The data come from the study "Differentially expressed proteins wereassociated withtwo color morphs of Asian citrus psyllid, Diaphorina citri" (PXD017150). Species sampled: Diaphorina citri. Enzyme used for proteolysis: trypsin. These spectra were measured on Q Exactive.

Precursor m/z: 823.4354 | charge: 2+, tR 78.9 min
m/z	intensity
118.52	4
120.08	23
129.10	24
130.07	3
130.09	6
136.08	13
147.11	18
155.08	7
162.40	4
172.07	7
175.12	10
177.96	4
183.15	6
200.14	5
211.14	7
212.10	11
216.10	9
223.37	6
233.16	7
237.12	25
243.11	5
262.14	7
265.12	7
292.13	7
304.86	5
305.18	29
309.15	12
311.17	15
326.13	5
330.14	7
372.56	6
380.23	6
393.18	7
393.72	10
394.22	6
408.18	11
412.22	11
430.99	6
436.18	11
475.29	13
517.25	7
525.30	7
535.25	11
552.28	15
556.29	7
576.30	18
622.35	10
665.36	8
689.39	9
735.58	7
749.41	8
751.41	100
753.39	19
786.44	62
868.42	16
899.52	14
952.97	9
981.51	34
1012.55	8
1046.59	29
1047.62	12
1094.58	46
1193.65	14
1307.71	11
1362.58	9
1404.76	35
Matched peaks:
147.11,y1 +K
305.18,y3 +SA
475.29,y5 +GI
622.35,y6 +F
753.39,y7 +M
868.42,y8 +D
981.51,y9 +L
1094.58,y10 +L
1193.65,y11 +V
1307.71,y12 +N
1404.76,y13 +P
751.41,y14++ +P
552.28,b6
665.36,b7 +L
129.10,y1-H2O
130.09,y1-NH3
200.14,y2-H2O
436.18,b5-NH3
535.25,b6-NH3
155.08,int GP
212.10,int PN
309.15,int PPN
311.17,int PNV
120.08,immonium F
Proposed peptide: SGPPNVLLDMFGISAK (prob. 99%)
Bonds covered: 12 of 15 | Protein's organism: Diaphorina citri | Observed mass: 1644.856 Da | Order not shown by the fragments: S1-G2, G12-I13, S14-A15